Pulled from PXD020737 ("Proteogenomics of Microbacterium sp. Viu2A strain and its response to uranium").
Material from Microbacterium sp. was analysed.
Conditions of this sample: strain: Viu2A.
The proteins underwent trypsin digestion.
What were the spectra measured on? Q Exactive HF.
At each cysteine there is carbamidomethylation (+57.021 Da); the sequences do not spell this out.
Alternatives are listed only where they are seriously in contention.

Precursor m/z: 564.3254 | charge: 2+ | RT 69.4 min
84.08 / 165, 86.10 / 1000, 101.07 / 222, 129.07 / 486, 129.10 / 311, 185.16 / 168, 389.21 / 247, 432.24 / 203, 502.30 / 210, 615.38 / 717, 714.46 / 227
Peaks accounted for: [(86.10, "L/I immonium"), (615.38, "y7"), (129.07, "b2"), (129.10, "y1-H2O"), (389.21, "y5"), (714.46, "y8"), (101.07, "a2"), (502.30, "y6"), (84.08, "K-NH3 immonium")]
Candidates:
1) GAGDLVILGAGGK: probable, 90%
Modifications: none; Elemental formula: C49H86N14O16; Theoretical neutral mass: 1126.6346 Da; Error: +1.4 ppm; Intensity explained: 91%; Bonds covered: 5 of 12; Stretches of unproven order: G1-A2, G3-L5, G9-K13